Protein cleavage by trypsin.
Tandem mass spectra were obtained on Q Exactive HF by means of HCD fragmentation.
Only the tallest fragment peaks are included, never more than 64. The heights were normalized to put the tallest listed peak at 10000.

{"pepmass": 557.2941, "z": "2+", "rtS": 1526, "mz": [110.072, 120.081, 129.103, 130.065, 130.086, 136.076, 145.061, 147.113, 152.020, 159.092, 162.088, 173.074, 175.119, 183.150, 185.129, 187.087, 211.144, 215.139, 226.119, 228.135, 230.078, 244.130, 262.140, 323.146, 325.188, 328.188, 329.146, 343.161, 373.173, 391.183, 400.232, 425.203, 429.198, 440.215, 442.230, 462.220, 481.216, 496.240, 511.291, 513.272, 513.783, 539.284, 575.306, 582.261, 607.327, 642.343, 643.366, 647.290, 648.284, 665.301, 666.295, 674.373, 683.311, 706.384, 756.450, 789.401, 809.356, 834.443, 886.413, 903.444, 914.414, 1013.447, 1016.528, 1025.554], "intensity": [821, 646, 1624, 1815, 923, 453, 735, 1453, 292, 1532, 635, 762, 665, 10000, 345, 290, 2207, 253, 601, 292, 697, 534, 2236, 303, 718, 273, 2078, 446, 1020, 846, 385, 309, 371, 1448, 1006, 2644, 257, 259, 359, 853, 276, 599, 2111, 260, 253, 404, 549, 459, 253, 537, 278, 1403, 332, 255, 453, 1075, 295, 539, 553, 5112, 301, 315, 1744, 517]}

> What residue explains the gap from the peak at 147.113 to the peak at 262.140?
It works out to 115.027, which fits aspartate (D) (residue mass 115.027).

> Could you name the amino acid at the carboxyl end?
Lysine (K).

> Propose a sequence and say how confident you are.
1) PINDVLAEDK, probability 0.99

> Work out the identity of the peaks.
147.113 is y1 +K, 262.140 is y2 +D, 391.183 is y3 +E, 462.220 is y4 +A, 575.306 is y5 +L, 674.373 is y6 +V, 789.401 is y7 +D, 903.444 is y8 +N, 1016.528 is y9 +I, 211.144 is b2 +PI, 325.188 is b3 +N, 440.215 is b4 +D, 539.284 is b5 +V, 129.103 is y1-H2O, 130.086 is y1-NH3, 244.130 is y2-H2O, 373.173 is y3-H2O, 886.413 is y8-NH3, 706.384 is b7-NH3, 834.443 is b8-H2O, 183.150 is a2, 511.291 is a5, 185.129 is internal LA, 228.135 is internal IN, 230.078 is internal ND, 328.188 is internal DVL, 329.146 is internal NDV, 343.161 is internal IND, 429.198 is internal LAED, 442.230 is internal INDV

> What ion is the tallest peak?
m/z 183.150 corresponds to a2, i.e. the first 2 residues (PI), charge 1+, minus CO.

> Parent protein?
Small ribosomal subunit protein mS22 (MRPS22, P82650), residues 137 to 146.

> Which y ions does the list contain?
y1, y2, y3, y4, y5, y6, y7, y8 and y9.

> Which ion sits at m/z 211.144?
m/z 211.144, ion b2, the first 2 residues (PI), charge 1+.